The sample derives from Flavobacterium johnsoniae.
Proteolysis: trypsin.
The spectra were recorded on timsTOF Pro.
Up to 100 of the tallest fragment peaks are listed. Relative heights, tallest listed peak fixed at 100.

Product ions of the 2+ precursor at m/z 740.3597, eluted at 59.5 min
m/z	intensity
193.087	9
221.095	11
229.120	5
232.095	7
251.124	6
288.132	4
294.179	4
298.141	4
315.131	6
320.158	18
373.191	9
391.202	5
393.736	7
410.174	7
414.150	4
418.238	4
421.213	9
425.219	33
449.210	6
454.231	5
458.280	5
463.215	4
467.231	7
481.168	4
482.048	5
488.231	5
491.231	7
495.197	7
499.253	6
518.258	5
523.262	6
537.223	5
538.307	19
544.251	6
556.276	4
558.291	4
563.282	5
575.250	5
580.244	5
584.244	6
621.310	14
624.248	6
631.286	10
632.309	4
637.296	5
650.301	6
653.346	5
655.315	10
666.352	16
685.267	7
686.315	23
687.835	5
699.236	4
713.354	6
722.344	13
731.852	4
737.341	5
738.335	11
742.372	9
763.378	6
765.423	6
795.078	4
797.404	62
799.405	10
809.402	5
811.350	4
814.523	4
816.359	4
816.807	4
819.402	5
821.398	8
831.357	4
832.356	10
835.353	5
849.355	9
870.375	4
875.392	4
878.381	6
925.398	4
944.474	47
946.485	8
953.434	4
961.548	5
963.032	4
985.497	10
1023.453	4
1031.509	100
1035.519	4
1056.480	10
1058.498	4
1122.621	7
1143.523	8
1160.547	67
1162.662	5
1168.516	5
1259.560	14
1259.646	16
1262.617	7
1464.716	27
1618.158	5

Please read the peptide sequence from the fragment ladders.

With m/z 740.3597 and charge 2+, the precursor has a neutral mass of 1478.705 Da.

The y ladder begins at 19.018 (water plus a proton) and is read from the C-terminus:
y2 294.179: +275.161 = a gap consistent with F + K
y3 425.219: +131.040 = M
y4 538.307: +113.088 = L/I
y5 666.352: +128.045 = Q
y6 797.404: +131.052 = M
y7 944.474: +147.070 = F
y8 1031.509: +87.035 = S
y9 1160.547: +129.038 = E
End of the y ladder to MH+: 319.17 = a gap consistent with R + Y

Beginning at a proton (1.007), read the b ions from the N-terminus:
b2 221.095: +220.088 = a gap consistent with G + Y
b3 320.158: +99.063 = V
b4 449.210: +129.052 = E

What the steps support is [220.088]VESFMQLM[275.161]; they leave the rest open. Mass does not tell L from I, so L stands for either.

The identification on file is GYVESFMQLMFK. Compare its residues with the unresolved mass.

- GY: calculated 220.085, observed 220.088
- FK: calculated 275.163, observed 275.161
Total: 1478.694 Da calculated, 1478.705 Da from the precursor.

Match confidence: confident
Marked peaks: {"221.10": "b2", "229.12": "internal-VE", "294.18": "y2", "320.16": "b3", "373.19": "internal-MQL", "425.22": "y3", "449.21": "b4", "463.22": "internal-VESF", "538.31": "y4", "621.31": "y10-18^2", "666.35": "y5", "731.85": "parent-17^2", "797.40": "y6", "944.47": "y7", "1031.51": "y8", "1143.52": "y9-17", "1160.55": "y9", "1168.52": "b10-18"}